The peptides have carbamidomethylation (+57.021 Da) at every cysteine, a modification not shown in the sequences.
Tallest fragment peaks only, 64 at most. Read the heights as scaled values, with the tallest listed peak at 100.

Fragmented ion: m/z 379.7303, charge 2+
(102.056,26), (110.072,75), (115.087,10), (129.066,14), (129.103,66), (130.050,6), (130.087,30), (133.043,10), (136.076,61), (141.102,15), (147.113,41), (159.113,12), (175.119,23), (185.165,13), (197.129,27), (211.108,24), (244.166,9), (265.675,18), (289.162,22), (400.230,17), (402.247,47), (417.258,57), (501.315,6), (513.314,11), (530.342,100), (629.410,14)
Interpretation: EVKLGGR
Confidence: almost certain, 99%
Elemental formula: C32H59N11O10 | Explained intensity: 38% | Bonds covered: 5 of 6 | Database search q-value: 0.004 | Protein: Beta-1,4-galactosyltransferase (B4GALT1, A0A3Q2HJJ4) | Location: 160-166 | Protein's organism: Equus caballus | Neutral mass: 757.446 Da | Termini: one end was not made by the enzyme
Annotated peaks:
(102.056,26) = a1+, (110.072,75) = ?, (115.087,10) = ?, (129.066,14) = ?, (129.103,66) = ?, (130.050,6) = ?, (130.087,30) = ?, (133.043,10) = ?, (136.076,61) = ?, (141.102,15) = ?, (147.113,41) = ?, (159.113,12) = ?, (175.119,23) = y1+, (185.165,13) = ?, (197.129,27) = ?, (211.108,24) = b2-H2O+, (244.166,9) = ?, (265.675,18) = y5++, (289.162,22) = y3+, (400.230,17) = ?, (402.247,47) = y4+, (417.258,57) = ?, (501.315,6) = ?, (513.314,11) = y5-NH3+, (530.342,100) = y5+, (629.410,14) = y6+

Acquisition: Source organism: Equus caballus. Experimental condition: material: synovial fluid; extract: ProteoMiner depleted. enzyme=trypsin. Instrument used: Q Exactive.